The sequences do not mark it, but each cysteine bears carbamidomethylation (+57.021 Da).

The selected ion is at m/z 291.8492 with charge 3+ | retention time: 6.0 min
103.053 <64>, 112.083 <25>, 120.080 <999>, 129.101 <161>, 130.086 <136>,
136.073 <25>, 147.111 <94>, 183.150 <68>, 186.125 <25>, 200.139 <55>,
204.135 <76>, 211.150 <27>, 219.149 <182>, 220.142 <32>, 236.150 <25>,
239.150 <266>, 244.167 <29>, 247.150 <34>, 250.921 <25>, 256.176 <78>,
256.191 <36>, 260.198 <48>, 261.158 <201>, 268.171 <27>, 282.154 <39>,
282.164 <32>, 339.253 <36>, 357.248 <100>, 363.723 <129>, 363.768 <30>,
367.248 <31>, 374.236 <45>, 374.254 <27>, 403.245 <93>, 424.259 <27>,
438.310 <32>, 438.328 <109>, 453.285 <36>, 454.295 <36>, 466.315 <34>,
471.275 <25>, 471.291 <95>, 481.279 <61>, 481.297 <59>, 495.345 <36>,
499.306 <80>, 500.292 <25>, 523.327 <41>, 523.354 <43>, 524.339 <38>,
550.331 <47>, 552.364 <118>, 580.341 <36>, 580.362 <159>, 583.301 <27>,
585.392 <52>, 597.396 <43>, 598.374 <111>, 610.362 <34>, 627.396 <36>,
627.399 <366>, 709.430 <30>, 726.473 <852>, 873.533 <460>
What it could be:
1. FVRPLGGK (99%)
PTMs: none | Formula: C41H68N12O9 | Backbone bonds with an ion: 7 of 7 | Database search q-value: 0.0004 | Measured neutral mass: 872.526 Da
Interpreted peaks: 120.080: F immonium, 129.101: y(1)-18, 130.086: y(1)-17, 147.111: y(1), 186.125: y(2)-18, 204.135: y(2), 219.149: a(2), 236.150: y(5)^2, 256.176: int. VR, 261.158: y(3), 367.248: int. RPL, 374.236: y(4), 403.245: b(3), 466.315: int. VRPL, 471.291: y(5), 500.292: b(4), 610.362: y(6)-17, 627.396: y(6), 709.430: y(7)-17, 726.473: y(7), 873.533: prec

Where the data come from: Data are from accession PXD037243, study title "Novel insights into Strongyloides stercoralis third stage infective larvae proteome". Taxon: Strongyloides stercoralis. The protein sample was treated with trypsin for digestion. Recorded on TripleTOF 5600.